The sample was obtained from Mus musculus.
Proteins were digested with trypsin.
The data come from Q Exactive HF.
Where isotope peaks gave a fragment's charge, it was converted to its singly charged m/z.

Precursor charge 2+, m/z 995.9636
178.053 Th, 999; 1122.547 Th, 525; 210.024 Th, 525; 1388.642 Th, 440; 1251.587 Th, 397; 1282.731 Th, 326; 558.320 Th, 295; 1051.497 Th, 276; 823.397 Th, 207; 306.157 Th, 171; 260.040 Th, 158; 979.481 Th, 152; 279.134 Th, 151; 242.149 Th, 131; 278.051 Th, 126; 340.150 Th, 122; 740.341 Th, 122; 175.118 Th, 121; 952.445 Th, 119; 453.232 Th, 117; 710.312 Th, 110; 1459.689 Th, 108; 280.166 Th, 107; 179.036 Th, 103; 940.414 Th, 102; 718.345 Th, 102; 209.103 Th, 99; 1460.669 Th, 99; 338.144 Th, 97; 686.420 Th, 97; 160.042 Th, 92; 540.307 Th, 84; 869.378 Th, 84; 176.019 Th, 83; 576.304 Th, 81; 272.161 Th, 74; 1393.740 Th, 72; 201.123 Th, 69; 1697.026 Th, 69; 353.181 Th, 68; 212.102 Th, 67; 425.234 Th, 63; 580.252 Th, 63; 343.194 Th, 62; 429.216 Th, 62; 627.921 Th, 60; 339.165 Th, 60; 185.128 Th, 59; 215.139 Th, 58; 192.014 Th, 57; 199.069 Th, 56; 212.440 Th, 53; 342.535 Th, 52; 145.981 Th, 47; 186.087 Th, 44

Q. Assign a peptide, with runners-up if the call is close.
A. IASEMAHEAVELTSSEMR (prob. 0.99)

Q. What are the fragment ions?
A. 175.118: y1; 306.157: y2; 710.312: y6; 823.397: y7; 952.445: y8; 1051.497: y9; 1122.547: y10; 1251.587: y11; 1388.642: y12; 1459.689: y13; 185.128: b2; 272.161: b3; 740.341: b7; 869.378: b8; 940.414: b9; 338.144: int(AHE)